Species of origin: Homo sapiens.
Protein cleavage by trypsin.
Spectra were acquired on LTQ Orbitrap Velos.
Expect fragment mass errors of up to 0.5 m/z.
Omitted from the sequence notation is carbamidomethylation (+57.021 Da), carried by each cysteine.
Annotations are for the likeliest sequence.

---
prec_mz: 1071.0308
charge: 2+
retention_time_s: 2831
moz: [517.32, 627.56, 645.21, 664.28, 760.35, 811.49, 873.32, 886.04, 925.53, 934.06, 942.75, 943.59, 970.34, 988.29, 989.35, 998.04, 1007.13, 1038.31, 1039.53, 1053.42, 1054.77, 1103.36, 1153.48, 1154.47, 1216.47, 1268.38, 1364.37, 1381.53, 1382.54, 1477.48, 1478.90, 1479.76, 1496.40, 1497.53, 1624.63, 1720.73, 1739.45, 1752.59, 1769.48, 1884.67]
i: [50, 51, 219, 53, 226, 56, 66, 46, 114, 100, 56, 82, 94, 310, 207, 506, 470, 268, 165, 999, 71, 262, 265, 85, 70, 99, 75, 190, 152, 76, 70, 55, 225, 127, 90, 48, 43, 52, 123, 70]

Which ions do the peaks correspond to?
y4 = 517.32, b6 = 645.21, y5 = 664.28, b7 = 760.35, y6 = 811.49, b8 = 873.32, b16^2 or y16-H2O^2 = 934.06, y16^2 = 942.75, b9-H2O = 970.34, b9 = 988.29, b9 iso1 = 989.35, b17^2 or y17-H2O^2 = 998.04, y17^2 = 1007.13, y8 = 1038.31, b10 = 1103.36, y9 = 1153.48, y9 iso1 = 1154.47, b11 = 1216.47, y10 = 1268.38, y11 = 1381.53, y11 iso1 = 1382.54, b13 = 1477.48, y12 = 1496.40, y12 iso1 = 1497.53, b14 = 1624.63, b15-H2O = 1720.73, y15-NH3 = 1752.59, y15 = 1769.48, y16 = 1884.67

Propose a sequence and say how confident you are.
KKDASDDLDDLNFFNQKK, almost certain

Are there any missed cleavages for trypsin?
Total missed: 3 (after K1, K2 and K17).

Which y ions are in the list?
y4, y5, y6, y8, y9, y10, y11, y12, y15, y16 and y17.

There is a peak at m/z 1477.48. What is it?
The ion b13 accounts for m/z 1477.48: the first 13 residues (KKDASDDLDDLNF), charge 1+.